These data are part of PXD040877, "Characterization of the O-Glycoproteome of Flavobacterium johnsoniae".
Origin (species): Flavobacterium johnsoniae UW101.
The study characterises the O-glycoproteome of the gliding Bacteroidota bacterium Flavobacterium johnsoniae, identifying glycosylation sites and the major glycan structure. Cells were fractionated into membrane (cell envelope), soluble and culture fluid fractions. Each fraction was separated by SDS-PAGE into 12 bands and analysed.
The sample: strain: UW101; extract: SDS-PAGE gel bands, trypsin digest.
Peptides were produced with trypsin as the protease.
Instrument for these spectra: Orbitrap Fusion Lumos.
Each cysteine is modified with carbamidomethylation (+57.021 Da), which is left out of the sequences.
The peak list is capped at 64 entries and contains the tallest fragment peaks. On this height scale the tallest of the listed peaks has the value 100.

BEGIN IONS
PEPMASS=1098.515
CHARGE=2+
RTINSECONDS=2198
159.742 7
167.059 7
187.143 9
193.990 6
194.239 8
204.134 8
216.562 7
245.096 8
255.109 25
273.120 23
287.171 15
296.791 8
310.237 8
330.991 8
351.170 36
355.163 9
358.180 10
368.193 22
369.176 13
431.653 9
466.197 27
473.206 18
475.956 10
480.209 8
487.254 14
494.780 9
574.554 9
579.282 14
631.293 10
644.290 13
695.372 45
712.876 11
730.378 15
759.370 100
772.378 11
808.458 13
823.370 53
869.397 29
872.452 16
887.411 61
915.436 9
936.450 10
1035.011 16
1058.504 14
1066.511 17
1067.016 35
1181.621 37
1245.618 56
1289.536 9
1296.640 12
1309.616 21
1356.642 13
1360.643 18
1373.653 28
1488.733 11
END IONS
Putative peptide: NGTLEEKDPFELPM[Oxidation]IDM[Oxidation]GK
Reliability: 0.99
Formula: C94H150N22O34S2; Theoretical neutral mass: 2195.0126 Da; Backbone bonds with an ion: 10 of 18; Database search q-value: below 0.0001; Protein match: Uncharacterized protein (Fjoh_2068, A5FI74); Location: 174-192; Order not shown by the fragments: N1-T3, L4-E6, P9-E11, P13-M14, G18-K19
Assignments:
204.13,y2
255.11,b3-18
273.12,b3
287.17,y3-64
351.17,y3
358.18,int LPM[Oxidation]
368.19,b4-18
369.18,b4-17
466.20,y4
473.21,int PM[Oxidation]ID
487.25,int PFEL
579.28,y5
644.29,b6
759.37,y7-64
772.38,b7
823.37,y7
869.40,b8-18
872.45,y8-64
887.41,b8
936.45,y8
1066.51,p-64^2
1067.02,p-64^2 M+1
1245.62,y11-64
1309.62,y11
1356.64,b12-17
1360.64,y12-64
1373.65,b12
1488.73,y13-64